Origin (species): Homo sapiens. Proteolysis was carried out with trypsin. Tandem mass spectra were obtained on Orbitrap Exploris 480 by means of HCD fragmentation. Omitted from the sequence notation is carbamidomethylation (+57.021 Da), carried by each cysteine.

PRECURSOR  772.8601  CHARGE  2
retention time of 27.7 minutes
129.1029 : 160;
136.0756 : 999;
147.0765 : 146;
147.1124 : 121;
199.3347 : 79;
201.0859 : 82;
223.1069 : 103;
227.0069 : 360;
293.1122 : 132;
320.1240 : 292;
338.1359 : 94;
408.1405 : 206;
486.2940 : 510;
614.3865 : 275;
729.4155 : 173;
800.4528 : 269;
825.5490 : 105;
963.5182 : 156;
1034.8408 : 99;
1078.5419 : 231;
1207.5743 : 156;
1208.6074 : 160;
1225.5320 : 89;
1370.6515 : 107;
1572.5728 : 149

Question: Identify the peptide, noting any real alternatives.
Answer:
* SSYEDYADKPLEK	99%

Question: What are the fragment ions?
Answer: 129.1029 -> y1-H2O | 136.0756 -> imm. Y | 147.0765 -> a2 | 147.1124 -> y1 | 293.1122 -> internal YE | 320.1240 -> b3-H2O | 338.1359 -> b3 | 408.1405 -> internal YED | 486.2940 -> y4 | 614.3865 -> y5 | 729.4155 -> y6 | 800.4528 -> y7 | 963.5182 -> y8 | 1078.5419 -> y9 | 1207.5743 -> y10 | 1370.6515 -> y11

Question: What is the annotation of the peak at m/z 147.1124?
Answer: Identity of m/z 147.1124: y1 - the last residue (K), charge 1+.

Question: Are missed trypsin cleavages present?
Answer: No missed cleavages.